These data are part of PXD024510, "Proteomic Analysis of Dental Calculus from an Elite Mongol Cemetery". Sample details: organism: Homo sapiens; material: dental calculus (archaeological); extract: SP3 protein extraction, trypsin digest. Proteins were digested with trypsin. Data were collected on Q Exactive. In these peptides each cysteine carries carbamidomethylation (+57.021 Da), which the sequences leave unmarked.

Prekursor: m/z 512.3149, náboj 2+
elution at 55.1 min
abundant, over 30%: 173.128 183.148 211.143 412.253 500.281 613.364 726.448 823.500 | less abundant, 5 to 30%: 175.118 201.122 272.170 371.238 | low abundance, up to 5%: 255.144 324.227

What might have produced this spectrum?
SIPLIEVPR (confidence 99%)

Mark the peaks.
175.118 is y1+, 272.170 is y2+, 371.238 is y3+, 500.281 is y4+, 613.364 is y5+, 726.448 is y6+, 823.500 is y7+, 412.253 is y7++, 201.122 is b2+, 255.144 is y2-NH3+, 173.128 is a2+, 183.148 is internal IP-CO, 211.143 is internal IP, 324.227 is internal IPL